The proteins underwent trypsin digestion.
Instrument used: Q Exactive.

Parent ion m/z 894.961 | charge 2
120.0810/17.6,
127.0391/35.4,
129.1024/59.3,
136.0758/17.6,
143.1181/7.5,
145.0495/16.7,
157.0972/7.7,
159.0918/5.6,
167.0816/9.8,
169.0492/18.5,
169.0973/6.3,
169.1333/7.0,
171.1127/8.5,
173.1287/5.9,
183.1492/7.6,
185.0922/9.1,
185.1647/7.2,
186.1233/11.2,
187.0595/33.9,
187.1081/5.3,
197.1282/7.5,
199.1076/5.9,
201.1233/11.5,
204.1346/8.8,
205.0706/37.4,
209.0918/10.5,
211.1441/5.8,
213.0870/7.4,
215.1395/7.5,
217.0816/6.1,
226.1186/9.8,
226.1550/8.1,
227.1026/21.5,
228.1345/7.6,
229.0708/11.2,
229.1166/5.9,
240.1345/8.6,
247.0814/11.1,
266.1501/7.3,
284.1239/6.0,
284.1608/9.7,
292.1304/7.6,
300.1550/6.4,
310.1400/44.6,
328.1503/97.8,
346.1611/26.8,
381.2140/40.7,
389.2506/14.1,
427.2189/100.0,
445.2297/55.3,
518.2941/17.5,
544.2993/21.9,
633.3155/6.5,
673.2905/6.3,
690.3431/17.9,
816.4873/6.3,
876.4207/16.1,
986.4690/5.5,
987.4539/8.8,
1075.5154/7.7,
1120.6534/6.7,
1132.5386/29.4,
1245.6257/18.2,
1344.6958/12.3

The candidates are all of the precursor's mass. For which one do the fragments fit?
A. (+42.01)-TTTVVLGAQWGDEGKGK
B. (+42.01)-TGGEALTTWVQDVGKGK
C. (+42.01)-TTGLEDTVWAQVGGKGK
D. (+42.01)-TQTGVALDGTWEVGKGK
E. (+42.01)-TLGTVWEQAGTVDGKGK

Candidate A, (+42.01)-TTTVVLGAQWGDEGKGK.

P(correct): 99%
Ions assigned: y1-H2O (129.1024), int LG-CO (143.1181), imm. W (159.0918), int LG (171.1127), int TV-CO (173.1287), y2-H2O (186.1233), y2-NH3 (187.1081), int TV (201.1233), y2 (204.1346), b2-H2O (227.1026), b3-H2O (328.1503), b3 (346.1611), y4 (389.2506), b4-H2O (427.2189), b4 (445.2297), y5 (518.2941), b5 (544.2993), y6 (633.3155), y7 (690.3431), y8 (876.4207), y9-H2O (986.4690), y9-NH3 (987.4539), y10 (1075.5154), y11 (1132.5386), y12 (1245.6257), y13 (1344.6958)